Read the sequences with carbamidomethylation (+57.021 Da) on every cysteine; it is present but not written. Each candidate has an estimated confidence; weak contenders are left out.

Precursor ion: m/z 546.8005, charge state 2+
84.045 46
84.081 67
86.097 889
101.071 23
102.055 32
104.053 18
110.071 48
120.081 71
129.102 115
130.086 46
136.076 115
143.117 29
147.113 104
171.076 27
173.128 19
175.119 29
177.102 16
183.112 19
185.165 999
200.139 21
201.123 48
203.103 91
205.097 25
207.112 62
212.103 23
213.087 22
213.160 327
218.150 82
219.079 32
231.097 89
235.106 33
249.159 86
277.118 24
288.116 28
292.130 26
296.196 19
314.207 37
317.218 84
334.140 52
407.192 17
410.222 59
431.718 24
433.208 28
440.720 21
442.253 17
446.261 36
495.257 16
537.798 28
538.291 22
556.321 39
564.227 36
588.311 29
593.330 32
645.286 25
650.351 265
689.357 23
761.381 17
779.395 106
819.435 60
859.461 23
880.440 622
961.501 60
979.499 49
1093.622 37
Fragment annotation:
  84.05 imm. E-H2O
  84.08 imm. K-NH3
  86.10 imm. L/I
  102.06 imm. E
  120.08 imm. F
  129.10 y1-H2O+
  130.09 y1-NH3+
  147.11 y1+
  177.10 int GF-CO
  185.17 a2+
  200.14 y2-H2O+
  201.12 y2-NH3+
  203.10 int TE-CO
  205.10 int GF
  213.09 int TE-H2O
  213.16 b2+
  218.15 y2+
  231.10 int TE
  277.12 int FE
  296.20 b3-H2O+
  314.21 b3+
  317.22 y3+
  334.14 int EGF
  431.72 y8-H2O++
  433.21 int GFEV
  440.72 y8++
  446.26 y4+
  537.80 parent-H2O++
  538.29 parent-NH3++
  593.33 y5+
  650.35 y6+
  761.38 y7-H2O+
  779.40 y7+
  880.44 y8+
  961.50 y9-H2O+
Leading candidate: LVTEGFEVAK, 99%
Modified residues: none | Theoretical neutral mass: 1091.5863 Da | Share of listed intensity explained: 81% | Bonds covered: 8 of 9 | Organism: Nematostella vectensis | Precursor neutral mass: 1091.586 Da

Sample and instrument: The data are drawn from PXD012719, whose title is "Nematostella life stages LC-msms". The sample analysed here came from Nematostella vectensis. Proteins were subjected to digestion with trypsin. The spectra were recorded on Q Exactive. Charge deconvolution was applied to those fragments whose charge was readable.